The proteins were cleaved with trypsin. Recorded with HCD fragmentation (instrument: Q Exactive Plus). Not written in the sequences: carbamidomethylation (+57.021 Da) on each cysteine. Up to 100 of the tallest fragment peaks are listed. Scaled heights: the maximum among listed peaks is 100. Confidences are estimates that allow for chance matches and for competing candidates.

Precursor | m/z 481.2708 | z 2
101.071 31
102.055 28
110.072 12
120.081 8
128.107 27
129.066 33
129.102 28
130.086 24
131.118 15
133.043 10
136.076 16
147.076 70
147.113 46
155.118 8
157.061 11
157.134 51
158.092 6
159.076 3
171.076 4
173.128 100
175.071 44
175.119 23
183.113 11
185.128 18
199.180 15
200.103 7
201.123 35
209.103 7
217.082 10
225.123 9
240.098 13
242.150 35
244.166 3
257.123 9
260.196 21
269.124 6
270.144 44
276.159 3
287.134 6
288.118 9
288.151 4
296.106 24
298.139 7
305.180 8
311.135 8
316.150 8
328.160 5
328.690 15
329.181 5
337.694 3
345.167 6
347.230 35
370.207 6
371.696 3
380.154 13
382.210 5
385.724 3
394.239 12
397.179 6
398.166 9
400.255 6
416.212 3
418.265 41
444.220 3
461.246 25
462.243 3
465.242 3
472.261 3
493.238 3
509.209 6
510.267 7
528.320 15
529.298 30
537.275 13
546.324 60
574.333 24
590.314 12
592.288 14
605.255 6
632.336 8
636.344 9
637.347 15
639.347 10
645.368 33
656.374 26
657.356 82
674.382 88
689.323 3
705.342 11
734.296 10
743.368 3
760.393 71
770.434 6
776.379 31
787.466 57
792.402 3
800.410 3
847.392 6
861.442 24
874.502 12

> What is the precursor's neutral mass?
960.527 Da [(m/z − 1.00728) × 2].

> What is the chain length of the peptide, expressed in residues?
Length: 9 residues.

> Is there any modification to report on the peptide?
No, there is none to report.

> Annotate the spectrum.
147.113 y1 +K, 260.196 y2 +L, 347.230 y3 +S, 418.265 y4 +A, 546.324 y5 +Q, 674.382 y6 +Q, 337.694 y6++, 787.466 y7 +L, 394.239 y7++, 874.502 y8 +S, 175.071 b2 +SS, 416.212 b4 +LQ, 129.102 y1-H2O, 130.086 y1-NH3, 400.255 y4-H2O, 201.123 y4-NH3++, 529.298 y5-NH3, 656.374 y6-H2O, 657.356 y6-NH3, 328.690 y6-H2O++, 329.181 y6-NH3++, 770.434 y7-NH3, 385.724 y7-NH3++, 157.061 b2-H2O, 270.144 b3-H2O, 147.076 a2, 472.261 precursor-H2O++, 159.076 int AS, 200.103 int QA, 242.150 int LQ, 257.123 int QQ, 269.124 int QAS-H2O, 287.134 int QAS, 328.160 int QQA, 370.207 int LQQ, 101.071 Q immonium

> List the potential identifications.
* SSLQQASLK, probability 99%

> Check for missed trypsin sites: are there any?
No missed cleavages.

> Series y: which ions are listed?
y1, y2, y3, y4, y5, y6, y7 and y8.

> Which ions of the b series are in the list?
b2 and b4.

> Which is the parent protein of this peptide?
Stress-70 protein, mitochondrial (HSPA9, P38646), residues 638 to 646.